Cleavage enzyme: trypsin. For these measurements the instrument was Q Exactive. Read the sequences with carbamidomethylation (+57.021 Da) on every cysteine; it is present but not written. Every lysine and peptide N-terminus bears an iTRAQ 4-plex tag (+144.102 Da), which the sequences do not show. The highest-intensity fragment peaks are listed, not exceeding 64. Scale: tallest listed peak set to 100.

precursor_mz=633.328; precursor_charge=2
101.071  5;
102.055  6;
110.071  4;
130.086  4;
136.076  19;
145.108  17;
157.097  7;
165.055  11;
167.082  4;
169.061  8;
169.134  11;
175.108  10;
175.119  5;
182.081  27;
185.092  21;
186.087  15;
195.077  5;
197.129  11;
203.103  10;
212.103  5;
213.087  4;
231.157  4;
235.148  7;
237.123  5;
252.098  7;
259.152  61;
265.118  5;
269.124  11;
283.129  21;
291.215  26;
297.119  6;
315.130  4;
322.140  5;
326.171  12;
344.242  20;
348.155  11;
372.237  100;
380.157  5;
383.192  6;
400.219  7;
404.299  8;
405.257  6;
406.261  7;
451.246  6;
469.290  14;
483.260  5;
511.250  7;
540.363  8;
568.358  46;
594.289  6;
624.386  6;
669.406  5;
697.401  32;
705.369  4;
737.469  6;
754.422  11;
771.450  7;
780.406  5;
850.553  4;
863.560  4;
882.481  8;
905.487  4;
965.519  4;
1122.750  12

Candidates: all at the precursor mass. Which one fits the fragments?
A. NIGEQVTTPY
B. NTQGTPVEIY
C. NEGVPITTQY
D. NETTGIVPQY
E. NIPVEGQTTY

Answer E: NIPVEGQTTY. How many b and y ions match? 3 for A, 2 for B, 3 for C, 2 for D and 9 for E.

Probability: 99%
Annotation:
imm. Q 101.071
imm. E 102.055
imm. Y 136.076
whole tag 145.108
int. PV-CO 169.134
int. TT-CO 175.108
y1 182.081
int. TT-H2O 185.092
int. GQ 186.087
int. PV 197.129
int. TT 203.103
a1 231.157
b1 259.152
y2-H2O 265.118
y2 283.129
int. EGQ-H2O 297.119
int. EGQ 315.130
int. PVE 326.171
a2 344.242
b2 372.237
int. PVEG 383.192
b3 469.290
int. PVEGQ 511.250
a4 540.363
b4 568.358
a5 669.406
b5 697.401
b6 754.422
b7 882.481
b8-H2O 965.519